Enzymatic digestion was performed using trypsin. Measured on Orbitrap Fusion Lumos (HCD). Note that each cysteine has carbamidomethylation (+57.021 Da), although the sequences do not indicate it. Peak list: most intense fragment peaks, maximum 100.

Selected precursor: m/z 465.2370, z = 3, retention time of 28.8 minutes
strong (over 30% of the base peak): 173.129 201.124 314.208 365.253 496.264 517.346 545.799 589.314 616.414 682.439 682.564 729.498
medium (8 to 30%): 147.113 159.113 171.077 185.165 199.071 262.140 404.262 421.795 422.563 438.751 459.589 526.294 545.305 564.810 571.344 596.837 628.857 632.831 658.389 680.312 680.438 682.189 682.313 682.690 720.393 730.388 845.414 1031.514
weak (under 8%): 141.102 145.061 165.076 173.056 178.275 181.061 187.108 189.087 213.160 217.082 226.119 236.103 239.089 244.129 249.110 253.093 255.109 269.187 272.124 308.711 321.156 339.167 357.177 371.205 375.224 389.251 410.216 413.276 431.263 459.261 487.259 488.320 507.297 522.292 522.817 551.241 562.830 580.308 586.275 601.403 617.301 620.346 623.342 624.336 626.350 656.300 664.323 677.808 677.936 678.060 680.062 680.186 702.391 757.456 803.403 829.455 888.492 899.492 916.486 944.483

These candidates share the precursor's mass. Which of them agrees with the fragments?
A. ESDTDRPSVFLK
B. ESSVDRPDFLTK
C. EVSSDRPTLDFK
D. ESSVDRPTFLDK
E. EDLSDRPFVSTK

D - ESSVDRPTFLDK. Count of matched b and y ions: 4 for A, 9 for B, 7 for C, 12 for D and 2 for E.

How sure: high
Assigned peaks: 147.11 (y1) | 189.09 (a2) | 199.07 (b2-H2O) | 217.08 (b2) | 244.13 (y2-H2O) | 262.14 (y2) | 371.21 (internal VDR) | 375.22 (y3) | 438.75 (y7^2+) | 459.26 (internal PTFL) | 487.26 (y8-H2O^2+) | 496.26 (y8^2+) | 522.29 (y4) | 545.80 (y9^2+) | 580.31 (y10-H2O^2+) | 589.31 (y10^2+) | 623.34 (y5) | 632.83 (y11^2+) | 656.30 (b6-H2O) | 720.39 (y6)